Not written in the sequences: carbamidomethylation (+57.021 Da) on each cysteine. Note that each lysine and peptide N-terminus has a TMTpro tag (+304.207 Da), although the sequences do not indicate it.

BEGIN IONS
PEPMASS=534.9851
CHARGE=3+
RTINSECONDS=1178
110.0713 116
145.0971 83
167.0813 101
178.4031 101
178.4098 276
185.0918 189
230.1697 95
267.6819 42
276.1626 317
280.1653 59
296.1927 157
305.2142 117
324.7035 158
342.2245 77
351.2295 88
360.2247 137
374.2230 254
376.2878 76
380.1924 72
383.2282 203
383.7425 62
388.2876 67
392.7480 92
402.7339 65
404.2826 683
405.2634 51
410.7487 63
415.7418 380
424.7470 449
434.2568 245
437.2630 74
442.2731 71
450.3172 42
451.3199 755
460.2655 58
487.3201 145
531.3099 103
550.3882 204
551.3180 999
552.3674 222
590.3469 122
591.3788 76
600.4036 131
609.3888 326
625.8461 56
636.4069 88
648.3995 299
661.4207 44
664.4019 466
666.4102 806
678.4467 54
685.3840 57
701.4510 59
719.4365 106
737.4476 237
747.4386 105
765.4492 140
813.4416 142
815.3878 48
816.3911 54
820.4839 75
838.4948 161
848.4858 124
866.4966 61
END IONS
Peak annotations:
mz,ion
267.6819,y2-H2O^2
296.1927,y3-H2O^2
305.2142,intact tag
324.7035,y4-H2O^2
360.2247,y5-H2O^2
376.2878,a1
404.2826,b1
410.7487,y6-H2O^2
451.3199,y1
487.3201,b2-CH4SO
551.3180,b2
552.3674,y2
591.3788,y3-H2O
600.4036,b3-CH4SO
609.3888,y3
636.4069,a3
648.3995,y4-H2O
664.4019,b3
666.4102,y4
701.4510,b4-CH4SO
719.4365,y5-H2O
737.4476,y5
747.4386,b4-H2O
765.4492,b4
820.4839,y6-H2O
838.4948,y6
848.4858,b5-H2O
866.4966,b5
Proposed peptide: VM(ox)LTTAGGTK [0.99]
Monoisotopic mass: 1601.9308 Da; Mass error: +1.7 ppm; Matched intensity: 60%; Measured neutral mass: 1601.933 Da

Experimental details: The analysed material came from Homo sapiens. Digested with trypsin. Spectra were recorded on Orbitrap Fusion Lumos using HCD fragmentation.